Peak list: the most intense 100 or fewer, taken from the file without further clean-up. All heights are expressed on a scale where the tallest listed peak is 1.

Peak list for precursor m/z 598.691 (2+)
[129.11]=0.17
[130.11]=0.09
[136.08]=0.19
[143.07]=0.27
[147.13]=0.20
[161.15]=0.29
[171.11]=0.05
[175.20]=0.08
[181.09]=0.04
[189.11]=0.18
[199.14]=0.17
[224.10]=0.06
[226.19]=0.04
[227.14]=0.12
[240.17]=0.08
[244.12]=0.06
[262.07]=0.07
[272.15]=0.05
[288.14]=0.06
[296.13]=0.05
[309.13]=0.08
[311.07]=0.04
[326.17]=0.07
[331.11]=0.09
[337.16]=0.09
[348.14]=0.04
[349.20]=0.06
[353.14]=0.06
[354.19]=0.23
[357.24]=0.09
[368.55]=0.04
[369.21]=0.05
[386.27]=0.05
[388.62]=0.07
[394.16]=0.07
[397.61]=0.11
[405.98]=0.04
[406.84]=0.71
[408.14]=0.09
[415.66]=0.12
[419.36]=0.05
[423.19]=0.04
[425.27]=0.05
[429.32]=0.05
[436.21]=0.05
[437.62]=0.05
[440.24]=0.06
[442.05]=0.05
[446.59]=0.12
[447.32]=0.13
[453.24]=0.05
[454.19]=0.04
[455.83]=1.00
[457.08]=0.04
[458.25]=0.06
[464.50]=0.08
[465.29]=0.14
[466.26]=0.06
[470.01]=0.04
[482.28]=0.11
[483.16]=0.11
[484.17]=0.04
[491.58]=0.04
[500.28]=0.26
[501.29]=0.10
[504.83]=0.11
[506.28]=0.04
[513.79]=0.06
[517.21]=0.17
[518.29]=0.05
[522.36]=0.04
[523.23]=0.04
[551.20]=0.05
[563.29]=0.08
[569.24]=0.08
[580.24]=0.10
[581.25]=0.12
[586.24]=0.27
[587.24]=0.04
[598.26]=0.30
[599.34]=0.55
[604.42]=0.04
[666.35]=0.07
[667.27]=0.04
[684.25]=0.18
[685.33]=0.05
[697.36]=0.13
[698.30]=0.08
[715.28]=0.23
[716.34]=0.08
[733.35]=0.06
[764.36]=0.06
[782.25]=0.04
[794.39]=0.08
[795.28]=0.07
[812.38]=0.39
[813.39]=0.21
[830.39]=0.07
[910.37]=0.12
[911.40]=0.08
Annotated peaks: y1-H2O at 129.11, y1 at 147.13, a2 at 161.15, b2-H2O at 171.11, b2 at 189.11, y2-H2O at 244.12, y2 at 262.07, y3-H3PO4 at 331.11, y8-H3PO4^2 at 455.83, y8^2 at 504.83, y5-H3PO4 at 517.21, y5-H3PO4 M+1 at 518.29, y6-H3PO4 at 684.25, y6-H3PO4 M+1 at 685.33, y6 at 782.25, y8-H3PO4 at 910.37
Leading candidate: STPES[Phospho]GES[Phospho]DK, fair; else ST[Phospho]PESGES[Phospho]DK, speculative
Protein match: OTU domain-containing protein 7B (Otud7b, B2RUR8)
Species: Mus musculus
Neutral mass: 1195.367 Da

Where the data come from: Source species: Mus musculus. Instrument | Orbitrap Fusion Lumos. The fragment scans are low resolution (about ±0.5 m/z).